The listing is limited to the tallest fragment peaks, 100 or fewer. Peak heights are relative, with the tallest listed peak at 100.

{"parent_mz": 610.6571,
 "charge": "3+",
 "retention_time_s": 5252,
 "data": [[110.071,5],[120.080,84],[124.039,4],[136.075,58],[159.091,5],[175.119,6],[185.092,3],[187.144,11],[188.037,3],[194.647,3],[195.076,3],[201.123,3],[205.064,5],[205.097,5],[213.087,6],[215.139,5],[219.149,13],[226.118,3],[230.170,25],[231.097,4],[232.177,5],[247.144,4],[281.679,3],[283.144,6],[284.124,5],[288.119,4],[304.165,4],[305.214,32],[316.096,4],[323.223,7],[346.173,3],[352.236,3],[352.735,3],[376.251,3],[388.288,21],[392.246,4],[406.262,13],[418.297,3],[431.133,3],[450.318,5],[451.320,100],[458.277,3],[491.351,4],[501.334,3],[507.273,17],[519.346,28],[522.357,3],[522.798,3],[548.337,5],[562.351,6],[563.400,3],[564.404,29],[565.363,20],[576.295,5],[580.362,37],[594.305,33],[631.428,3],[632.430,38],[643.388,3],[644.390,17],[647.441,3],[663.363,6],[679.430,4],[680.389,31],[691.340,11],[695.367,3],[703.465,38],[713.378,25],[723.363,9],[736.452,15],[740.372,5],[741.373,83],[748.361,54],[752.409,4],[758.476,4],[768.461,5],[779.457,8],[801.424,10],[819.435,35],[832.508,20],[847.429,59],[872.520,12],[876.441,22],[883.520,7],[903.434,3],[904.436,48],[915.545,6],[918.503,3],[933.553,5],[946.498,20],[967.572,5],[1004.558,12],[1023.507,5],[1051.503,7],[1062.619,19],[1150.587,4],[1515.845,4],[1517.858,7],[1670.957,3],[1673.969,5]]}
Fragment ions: 120.080 -> F immonium; 136.075 -> Y immonium; 305.214 -> intact tag; 392.246 -> b1+; 451.320 -> y1+; 507.273 -> b2+; 548.337 -> y2-NH3+; 565.363 -> y2+; 576.295 -> b3-H2O+; 594.305 -> b3+; 663.363 -> y3-NH3+; 680.389 -> y3+; 713.378 -> a4+; 723.363 -> b4-H2O+; 741.373 -> b4+; 779.457 -> y4+; 876.441 -> a5+; 904.436 -> b5+; 1023.507 -> a6+; 1051.503 -> b6+
Best candidate: [TMTpro]-SDSFYFVDNK[TMTpro]
Certainty: very high, 99%
PTMs: a TMTpro tag on the N-terminus and a TMTpro tag on K10
Molecular formula: C72[13C]14H126N14[15N]4O25
Calculated mass: 1828.9493 Da
Bonds covered: 9 of 9
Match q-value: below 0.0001
Taxon: Mus musculus
Measured neutral mass: 1828.949 Da
Probable co-eluting peptide: [TMTpro]-TILAETEGM[Oxidation]LK[TMTpro]/3 at m/z 610.69, with 519.346 -> b2+; 564.404 -> y2+; 632.430 -> b3+; 703.465 -> b4+; 768.461 -> y4+; 832.508 -> b5+; 933.553 -> b6+

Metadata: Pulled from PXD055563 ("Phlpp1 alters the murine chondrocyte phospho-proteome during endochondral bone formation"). The specimen is from Mus musculus. Experimental condition: material: chondrocytes; extract: total protein (unenriched); fraction: 05. Digestion: trypsin. Note that the instrument was Orbitrap Fusion Lumos.